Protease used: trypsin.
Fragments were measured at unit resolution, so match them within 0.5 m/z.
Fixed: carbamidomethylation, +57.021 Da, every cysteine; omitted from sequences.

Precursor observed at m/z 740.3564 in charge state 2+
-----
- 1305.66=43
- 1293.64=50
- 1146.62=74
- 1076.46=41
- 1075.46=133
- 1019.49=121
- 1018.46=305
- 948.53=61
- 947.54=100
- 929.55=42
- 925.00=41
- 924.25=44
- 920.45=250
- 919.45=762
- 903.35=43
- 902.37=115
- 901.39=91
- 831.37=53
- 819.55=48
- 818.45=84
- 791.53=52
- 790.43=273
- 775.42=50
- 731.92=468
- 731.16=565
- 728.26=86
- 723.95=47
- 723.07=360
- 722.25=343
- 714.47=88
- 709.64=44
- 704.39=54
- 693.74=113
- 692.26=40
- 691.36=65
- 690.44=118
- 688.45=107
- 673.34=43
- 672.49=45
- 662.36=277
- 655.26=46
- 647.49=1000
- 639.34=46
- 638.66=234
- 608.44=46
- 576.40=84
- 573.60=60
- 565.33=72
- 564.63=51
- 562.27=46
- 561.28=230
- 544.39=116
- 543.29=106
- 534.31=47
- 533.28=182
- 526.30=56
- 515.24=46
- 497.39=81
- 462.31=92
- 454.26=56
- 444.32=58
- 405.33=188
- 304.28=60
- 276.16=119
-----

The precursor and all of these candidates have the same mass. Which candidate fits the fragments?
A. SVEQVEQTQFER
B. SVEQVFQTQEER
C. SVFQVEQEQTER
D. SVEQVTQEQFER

The answer is C. Matched b and y ions by option: 8 for A, 12 for B, 18 for C and 7 for D.

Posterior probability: 0.99
Ion assignments: 304.28 [y2]; 405.33 [y3]; 444.32 [b4-H2O]; 462.31 [b4]; 515.24 [y4-H2O]; 533.28 [y4]; 534.31 [y4 iso1]; 543.29 [b5-H2O]; 544.39 [b5-NH3]; 561.28 [b5]; 562.27 [b5 iso1]; 647.49 [y10++]; 662.36 [y5]; 672.49 [b6-H2O]; 690.44 [b6]; 691.36 [b6 iso1]; 731.16 [parent-H2O++]; 790.43 [y6]; 791.53 [y6 iso1]; 818.45 [b7]; 819.55 [b7 iso1]; 901.39 [y7-H2O]; 902.37 [y7-NH3]; 903.35 [y7-NH3 iso1]; 919.45 [y7]; 920.45 [y7 iso1]; 929.55 [b8-H2O]; 947.54 [b8]; 948.53 [b8 iso1]; 1018.46 [y8]; 1019.49 [y8 iso1]; 1075.46 [b9]; 1076.46 [b9 iso1]; 1146.62 [y9]; 1293.64 [y10]; 1305.66 [b11]